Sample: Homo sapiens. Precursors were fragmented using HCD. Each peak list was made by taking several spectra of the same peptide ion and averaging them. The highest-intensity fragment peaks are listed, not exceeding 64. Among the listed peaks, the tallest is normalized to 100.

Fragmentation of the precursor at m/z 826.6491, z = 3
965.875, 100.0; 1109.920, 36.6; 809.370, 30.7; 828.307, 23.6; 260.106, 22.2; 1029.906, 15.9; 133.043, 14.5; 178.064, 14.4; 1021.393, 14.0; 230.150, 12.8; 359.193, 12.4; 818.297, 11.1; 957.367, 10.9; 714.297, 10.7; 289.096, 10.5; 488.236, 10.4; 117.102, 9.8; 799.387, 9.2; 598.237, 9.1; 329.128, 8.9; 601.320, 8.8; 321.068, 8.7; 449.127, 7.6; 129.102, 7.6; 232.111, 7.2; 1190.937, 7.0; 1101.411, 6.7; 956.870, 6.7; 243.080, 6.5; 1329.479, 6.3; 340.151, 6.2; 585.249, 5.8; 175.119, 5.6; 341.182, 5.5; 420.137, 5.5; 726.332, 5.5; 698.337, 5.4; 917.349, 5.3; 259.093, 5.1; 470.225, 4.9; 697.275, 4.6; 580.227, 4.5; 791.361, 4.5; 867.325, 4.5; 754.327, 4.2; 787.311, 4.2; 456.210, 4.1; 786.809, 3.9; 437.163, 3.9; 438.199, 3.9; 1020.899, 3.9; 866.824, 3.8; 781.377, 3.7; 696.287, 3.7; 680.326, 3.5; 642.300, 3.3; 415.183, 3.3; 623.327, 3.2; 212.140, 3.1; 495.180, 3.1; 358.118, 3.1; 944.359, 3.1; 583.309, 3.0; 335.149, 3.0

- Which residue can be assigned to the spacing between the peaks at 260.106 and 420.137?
  Between the peaks lies a gap of 160.031, matching cysteine (C) with carbamidomethylation, for which the residue mass is 160.031.

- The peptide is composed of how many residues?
  Residues: 19.

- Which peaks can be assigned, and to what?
  133.04 immonium C(cam), 175.12 y1, 232.11 a2, 260.11 b2, 289.10 int. C[+57.0215]Q, 321.07 int. C[+57.0215]C[+57.0215], 335.15 y2, 420.14 b3, 449.13 int. C[+57.0215]C[+57.0215]Q, 495.18 y3, 697.28 y5, 786.81 y12++, 787.31 y12++ M+1, 818.30 b13-H2O++, 866.82 y13++, 867.33 y13++ M+1, 917.35 y14++, 956.87 y15-H2O++, 957.37 y15-NH3++, 965.88 y15++, 1020.90 y16-H2O++, 1021.39 y16-NH3++, 1029.91 y16++, 1101.41 y17-NH3++, 1109.92 y17++, 1329.48 y10

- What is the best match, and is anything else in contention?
  VC[+57.0215]C[+57.0215]QPTC[+57.0215]SRPSC[+57.0215]C[+57.0215]QTTC[+57.0215]C[+57.0215]R
Confidence in the match: very high

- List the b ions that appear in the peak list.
  b2 and b3.

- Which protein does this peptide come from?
  Keratin-associated protein 4-9 (KRTAP4-9, Q9BYQ8), residues 58 to 76.